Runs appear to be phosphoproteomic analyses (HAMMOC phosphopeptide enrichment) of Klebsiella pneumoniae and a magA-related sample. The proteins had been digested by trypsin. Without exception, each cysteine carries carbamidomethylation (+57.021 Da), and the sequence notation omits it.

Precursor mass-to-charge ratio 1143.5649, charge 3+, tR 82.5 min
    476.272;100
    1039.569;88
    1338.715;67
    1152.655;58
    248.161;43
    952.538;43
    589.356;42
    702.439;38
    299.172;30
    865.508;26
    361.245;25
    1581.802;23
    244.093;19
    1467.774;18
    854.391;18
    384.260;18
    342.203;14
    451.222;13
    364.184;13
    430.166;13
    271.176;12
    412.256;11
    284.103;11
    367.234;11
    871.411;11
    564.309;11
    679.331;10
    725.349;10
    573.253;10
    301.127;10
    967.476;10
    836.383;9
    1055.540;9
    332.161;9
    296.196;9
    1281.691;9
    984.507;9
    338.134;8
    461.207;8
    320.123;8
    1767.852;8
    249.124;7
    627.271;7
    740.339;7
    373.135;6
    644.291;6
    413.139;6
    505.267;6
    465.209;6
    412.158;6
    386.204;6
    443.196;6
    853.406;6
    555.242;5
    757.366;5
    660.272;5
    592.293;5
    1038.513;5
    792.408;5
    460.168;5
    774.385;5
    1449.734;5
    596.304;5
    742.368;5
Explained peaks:
- 476.272: y4
- 1039.569: y9
- 1338.715: y12
- 1152.655: y10
- 248.161: y2
- 952.538: y8
- 589.356: y5
- 702.439: y6
- 299.172: b4
- 865.508: y7
- 361.245: y3
- 1581.802: y14
- 244.093: internal NE
- 1467.774: y13
- 854.391: b9-NH3
- 384.260: a5
- 342.203: internal LID
- 451.222: internal LSSY
- 364.184: internal SYL
- 271.176: a4
- 412.256: b5
- 871.411: b9
- 725.349: b8-NH3
- 301.127: internal WN
- 967.476: b10-NH3
- 1055.540: b11
- 1281.691: y11
- 984.507: b10
- 338.134: internal SSY
- 320.123: internal SSY-H2O
- 249.124: internal TF
- 373.135: internal NEE
- 505.267: internal YLID
- 386.204: internal ALSN
- 853.406: b9-H2O
- 1038.513: b11-NH3
- 460.168: internal SNEE
- 1449.734: y13-H2O
- 596.304: b7-NH3
- 742.368: b8
Best candidate: GGLALSNEELAQTFTEWNEGELSSYLIDITK - 0.99
PTMs: none; Elemental formula: C152H234N36O54; Calculated monoisotopic mass: 3427.6671 Da; Matched intensity: 82%; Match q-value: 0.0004; Neutral mass: 3427.673 Da; Stretches of unproven order: G1-A4, S6-E8, Q12-W17, T30-K31